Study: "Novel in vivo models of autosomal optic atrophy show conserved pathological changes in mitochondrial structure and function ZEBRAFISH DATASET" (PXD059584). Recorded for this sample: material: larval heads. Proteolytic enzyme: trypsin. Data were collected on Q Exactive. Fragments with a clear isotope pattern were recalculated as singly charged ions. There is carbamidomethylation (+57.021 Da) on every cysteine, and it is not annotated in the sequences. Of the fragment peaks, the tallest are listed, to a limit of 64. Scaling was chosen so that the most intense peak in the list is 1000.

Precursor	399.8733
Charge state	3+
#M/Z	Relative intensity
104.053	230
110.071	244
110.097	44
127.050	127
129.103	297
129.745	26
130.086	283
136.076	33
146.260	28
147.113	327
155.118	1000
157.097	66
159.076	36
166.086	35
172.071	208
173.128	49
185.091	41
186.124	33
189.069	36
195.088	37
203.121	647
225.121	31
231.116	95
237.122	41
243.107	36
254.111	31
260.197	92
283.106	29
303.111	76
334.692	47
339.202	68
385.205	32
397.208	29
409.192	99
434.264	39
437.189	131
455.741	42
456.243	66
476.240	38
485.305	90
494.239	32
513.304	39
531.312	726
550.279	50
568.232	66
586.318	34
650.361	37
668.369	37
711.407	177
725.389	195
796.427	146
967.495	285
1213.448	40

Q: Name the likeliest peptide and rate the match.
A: VMGNAGHPSSLK 99%

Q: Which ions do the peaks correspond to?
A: 104.053 is imm M; 110.071 is imm H; 129.103 is y1-18; 130.086 is y1-17; 147.113 is y1; 157.097 is internal PS-28; 172.071 is internal GN; 185.091 is internal PS; 189.069 is internal MG; 195.088 is internal GH; 203.121 is a2; 231.116 is b2; 243.107 is internal GNA; 260.197 is y2; 303.111 is internal MGN; 334.692 is y6^2; 385.205 is internal PSSL; 434.264 is y4; 455.741 is y9^2; 513.304 is y5-18; 531.312 is y5; 650.361 is y6-18; 668.369 is y6; 725.389 is y7; 796.427 is y8; 967.495 is y10

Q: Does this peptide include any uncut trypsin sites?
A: Zero missed sites.

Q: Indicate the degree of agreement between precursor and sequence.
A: By calculation the m/z is 399.8730, which means an error of +0.7 ppm.